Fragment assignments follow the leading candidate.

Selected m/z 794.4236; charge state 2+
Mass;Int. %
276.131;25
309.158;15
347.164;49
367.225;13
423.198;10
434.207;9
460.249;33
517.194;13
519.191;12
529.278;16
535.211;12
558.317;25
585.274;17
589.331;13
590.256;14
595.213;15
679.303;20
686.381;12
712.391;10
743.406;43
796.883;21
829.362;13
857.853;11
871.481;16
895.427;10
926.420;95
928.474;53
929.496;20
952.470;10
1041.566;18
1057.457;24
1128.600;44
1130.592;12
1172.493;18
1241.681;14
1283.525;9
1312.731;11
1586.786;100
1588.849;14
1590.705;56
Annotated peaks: b2+ = 276.131 | b4+ = 460.249 | b5-H2O+ = 529.278 | y6+ = 558.317 | y7+ = 686.381 | y15-NH3++ = 712.391 | y8+ = 743.406 | y9+ = 871.481 | y10+ = 928.474 | y11+ = 1041.566 | y12+ = 1128.600 | y13+ = 1241.681 | y14+ = 1312.731
Best match: FQAISLGQGQGPVASK, probability 0.99
Modifications: none; Calculated monoisotopic mass: 1586.8417 Da; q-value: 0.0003; Organism: Mus musculus; Observed mass: 1586.833 Da

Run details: The material is from Mus musculus. Sample details: material: sperm from caudal epididymis; time: 8 weeks old; multiplexed genotypes: Tmem232 knockout and wild type. enzyme=trypsin. The mass spectrometer was timsTOF Pro. Processing: isotope clusters collapsed and converted to charge 1; other peaks left as measured.